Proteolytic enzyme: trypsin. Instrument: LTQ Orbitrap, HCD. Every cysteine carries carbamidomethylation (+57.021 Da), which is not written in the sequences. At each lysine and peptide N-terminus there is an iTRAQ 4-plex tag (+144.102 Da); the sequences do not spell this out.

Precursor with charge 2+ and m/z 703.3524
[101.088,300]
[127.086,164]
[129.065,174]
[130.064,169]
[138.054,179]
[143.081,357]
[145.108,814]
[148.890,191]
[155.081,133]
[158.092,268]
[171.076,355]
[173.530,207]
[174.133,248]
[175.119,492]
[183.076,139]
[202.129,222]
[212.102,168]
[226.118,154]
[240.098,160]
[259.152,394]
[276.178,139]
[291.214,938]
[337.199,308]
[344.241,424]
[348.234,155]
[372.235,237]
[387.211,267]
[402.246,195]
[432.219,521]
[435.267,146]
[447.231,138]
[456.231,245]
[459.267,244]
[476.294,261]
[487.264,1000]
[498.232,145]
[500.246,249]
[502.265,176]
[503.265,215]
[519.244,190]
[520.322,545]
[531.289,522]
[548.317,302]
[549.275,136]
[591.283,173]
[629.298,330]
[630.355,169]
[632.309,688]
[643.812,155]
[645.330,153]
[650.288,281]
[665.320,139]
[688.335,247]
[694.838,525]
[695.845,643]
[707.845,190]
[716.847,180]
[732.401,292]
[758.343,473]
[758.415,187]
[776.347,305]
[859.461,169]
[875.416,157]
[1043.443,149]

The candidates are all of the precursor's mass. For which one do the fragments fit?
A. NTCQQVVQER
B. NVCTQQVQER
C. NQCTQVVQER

Result: C, NQCTQVVQER. Per candidate, the matched b and y ions number 8 for A, 5 for B and 10 for C.

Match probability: 99%
Peak annotations:
ion	m/z
y1	175.119
y3	432.219
y4	531.289
y5	630.355
y6	758.415
y7	859.461
b1	259.152
b2	387.211
b5	776.347
b6	875.416
y1-17	158.092
b5-18	758.343
a3	519.244
p-17^2	694.838
tag ion	145.108